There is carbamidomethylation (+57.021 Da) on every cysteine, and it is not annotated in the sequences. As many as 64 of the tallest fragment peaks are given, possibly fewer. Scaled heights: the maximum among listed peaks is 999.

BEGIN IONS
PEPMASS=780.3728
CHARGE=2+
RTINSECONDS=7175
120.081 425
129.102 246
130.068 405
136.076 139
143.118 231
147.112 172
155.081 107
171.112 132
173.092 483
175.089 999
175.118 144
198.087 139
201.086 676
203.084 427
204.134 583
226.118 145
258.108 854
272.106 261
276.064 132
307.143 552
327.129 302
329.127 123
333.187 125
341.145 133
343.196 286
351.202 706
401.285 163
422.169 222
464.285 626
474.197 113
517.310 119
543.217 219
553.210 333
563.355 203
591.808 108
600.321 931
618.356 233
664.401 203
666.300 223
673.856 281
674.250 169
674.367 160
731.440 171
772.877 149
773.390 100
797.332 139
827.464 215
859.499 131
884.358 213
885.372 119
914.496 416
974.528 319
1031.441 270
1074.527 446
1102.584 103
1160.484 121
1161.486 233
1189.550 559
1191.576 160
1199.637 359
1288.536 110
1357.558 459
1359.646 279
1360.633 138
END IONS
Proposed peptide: AEGLDCSYTVLFGK
Certainty: 99%
Mods: only the fixed ones
Monoisotopic mass: 1558.7337 Da
Precursor mass error: -1.7 ppm
Protein: DNA oxidative demethylase ALKBH2 (ALKBH2, Q6NS38)
Protein positions: 62-75
Measured neutral mass: 1558.731 Da
Order not fixed by the main ion series: A1-E2
Explained peaks: y_1 = 147.112, y_2 = 204.134, y_3 = 351.202, y_4 = 464.285, y_5 = 563.355, y_6 = 664.401, y_7 = 827.464, y_8 = 914.496, y_9 = 1074.527, y_10 = 1189.550, y_12 = 1359.646, b_2 = 201.086, b_3 = 258.108, y_1-18 = 129.102, a_2 = 173.092, imm F = 120.081, imm Y = 136.076

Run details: Sample organism: Homo sapiens. Conditions of this sample: strain: K562; treatment: none (nuclear proteome); extract: nuclear extract, FASP digest; method: label-free, SAX fractionation; fraction: SAX pH 4. The sample was digested using trypsin. Fragmentation was done with HCD.